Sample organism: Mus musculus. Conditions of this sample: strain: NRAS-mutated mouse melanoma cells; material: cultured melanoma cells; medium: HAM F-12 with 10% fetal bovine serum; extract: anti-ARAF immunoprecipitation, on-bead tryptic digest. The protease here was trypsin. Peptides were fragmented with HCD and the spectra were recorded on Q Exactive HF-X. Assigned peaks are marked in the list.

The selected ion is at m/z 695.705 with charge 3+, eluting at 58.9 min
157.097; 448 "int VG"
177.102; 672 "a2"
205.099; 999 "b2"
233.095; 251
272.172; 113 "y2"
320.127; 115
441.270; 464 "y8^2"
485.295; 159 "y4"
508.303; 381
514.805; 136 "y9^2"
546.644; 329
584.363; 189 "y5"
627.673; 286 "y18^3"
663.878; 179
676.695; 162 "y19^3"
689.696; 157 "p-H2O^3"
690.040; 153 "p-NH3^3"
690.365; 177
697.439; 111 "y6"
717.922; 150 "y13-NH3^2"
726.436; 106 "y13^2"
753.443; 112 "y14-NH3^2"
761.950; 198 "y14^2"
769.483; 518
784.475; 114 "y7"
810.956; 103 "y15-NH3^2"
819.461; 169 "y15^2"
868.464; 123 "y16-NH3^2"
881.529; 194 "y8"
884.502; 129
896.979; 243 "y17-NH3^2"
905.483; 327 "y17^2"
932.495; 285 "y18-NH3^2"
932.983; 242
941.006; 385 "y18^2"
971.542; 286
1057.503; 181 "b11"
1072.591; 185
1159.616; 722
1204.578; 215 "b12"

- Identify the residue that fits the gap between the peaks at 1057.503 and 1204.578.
  The difference is 147.075, which corresponds to phenylalanine (F), residue mass 147.068.

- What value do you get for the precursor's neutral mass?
  2084.093 Da, i.e. (m/z − 1.00728) × 3.

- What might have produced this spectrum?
  #1 GFAGDDAPRAVFPSIVGRPR (very strong)